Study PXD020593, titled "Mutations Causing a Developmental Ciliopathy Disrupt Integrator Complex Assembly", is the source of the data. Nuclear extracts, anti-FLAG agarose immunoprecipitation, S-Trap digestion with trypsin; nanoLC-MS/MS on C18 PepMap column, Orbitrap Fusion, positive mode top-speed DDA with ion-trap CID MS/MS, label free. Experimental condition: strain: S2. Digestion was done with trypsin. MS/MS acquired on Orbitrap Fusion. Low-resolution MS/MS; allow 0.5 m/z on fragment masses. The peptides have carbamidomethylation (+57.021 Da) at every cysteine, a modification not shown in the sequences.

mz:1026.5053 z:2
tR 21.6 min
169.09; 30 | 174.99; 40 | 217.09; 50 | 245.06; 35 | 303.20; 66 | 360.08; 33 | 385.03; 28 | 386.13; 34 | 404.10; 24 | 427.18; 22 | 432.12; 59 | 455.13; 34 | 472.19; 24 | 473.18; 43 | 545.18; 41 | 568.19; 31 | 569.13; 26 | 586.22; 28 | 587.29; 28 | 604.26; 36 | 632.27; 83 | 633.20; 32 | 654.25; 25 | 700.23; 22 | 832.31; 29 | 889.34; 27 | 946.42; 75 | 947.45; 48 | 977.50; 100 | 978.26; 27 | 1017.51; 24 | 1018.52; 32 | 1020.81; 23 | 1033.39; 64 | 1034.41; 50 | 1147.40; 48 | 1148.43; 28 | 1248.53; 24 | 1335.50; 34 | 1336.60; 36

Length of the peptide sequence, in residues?
The peptide is 20 residues long.

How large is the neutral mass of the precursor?
2050.996 Da, from (m/z − 1.00728) × 2.

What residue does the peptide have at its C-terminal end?
R = arginine.

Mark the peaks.
y1 +R at 174.99; y2 +Q at 303.20; y3 +E at 432.12; y4 +L at 545.18; y5 +S at 632.27; y7 +SL at 832.31; y8 +G at 889.34; y9 +G at 946.42; y10 +S at 1033.39; y11 +N at 1147.40; y12 +T at 1248.53; y13 +S at 1335.50; b2 +IM at 245.06; b6 at 604.26; b4-H2O at 385.03; b6-H2O at 586.22; b7-NH3 at 700.23; a2 at 217.09; parent-H2O++ at 1017.51; y5 isotope at 633.20; y9 isotope at 947.45; y10 isotope at 1034.41; y11 isotope at 1148.43; y13 isotope at 1336.60

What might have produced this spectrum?
IMSANSISTNSGGSLSLEQR
Conf.: 99%

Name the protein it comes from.
DNA-binding protein Ets97D (Ets97D, Q04688, Drosophila melanogaster), residues 289 to 308.

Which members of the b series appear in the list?
b2 and b6.

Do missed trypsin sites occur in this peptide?
No missed sites.